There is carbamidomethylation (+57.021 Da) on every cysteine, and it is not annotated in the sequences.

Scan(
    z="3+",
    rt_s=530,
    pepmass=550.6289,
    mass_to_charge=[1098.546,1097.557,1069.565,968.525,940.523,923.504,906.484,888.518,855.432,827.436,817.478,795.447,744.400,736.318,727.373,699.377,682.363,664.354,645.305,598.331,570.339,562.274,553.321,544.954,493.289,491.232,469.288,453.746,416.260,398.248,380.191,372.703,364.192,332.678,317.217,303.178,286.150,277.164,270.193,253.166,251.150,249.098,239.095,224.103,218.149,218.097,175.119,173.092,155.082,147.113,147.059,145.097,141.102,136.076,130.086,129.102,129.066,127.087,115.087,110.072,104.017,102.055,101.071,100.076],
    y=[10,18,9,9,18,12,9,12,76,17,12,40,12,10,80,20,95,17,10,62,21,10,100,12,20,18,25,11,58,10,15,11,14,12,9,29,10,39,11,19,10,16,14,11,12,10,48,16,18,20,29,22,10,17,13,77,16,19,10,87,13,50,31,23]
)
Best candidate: IRQAEEQIEHLQR - 0.99
Modifications: none
Precursor error: +0.2 ppm
Intensity explained: 68%
Taxon: Homo sapiens
Residues whose order the peaks leave open: I1-R2
Identified fragments: imm(Q) 101.071, imm(E) 102.055, imm(H) 110.072, b(2)-NH3(2+) 127.087, y(1) 175.119, int HL 251.150, b(2)-NH3 253.166, b(2) 270.193, y(4)(2+) 277.164, y(2)-NH3 286.150, y(2) 303.178, y(5)-H2O(2+) 332.678, b(6)(2+) 364.192, int IEH 380.191, b(3) 398.248, y(3) 416.260, y(7)-NH3(2+) 453.746, b(4) 469.288, prec-NH3(3+) 544.954, y(4) 553.321, a(5) 570.339, b(5) 598.331, y(5)-H2O 664.354, y(5) 682.363, a(6) 699.377, b(6) 727.373, y(6) 795.447, a(7) 827.436, b(7) 855.432, y(7)-NH3 906.484, y(7) 923.504, a(9) 1069.565, b(9) 1097.557

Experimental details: Species: Homo sapiens. Conditions of this sample: material: peripheral blood mononuclear cells; treatment: untreated control; extract: nuclear proteins; method: Q Exactive LC-MS/MS. The proteins had been digested by trypsin. Precursors were fragmented using HCD.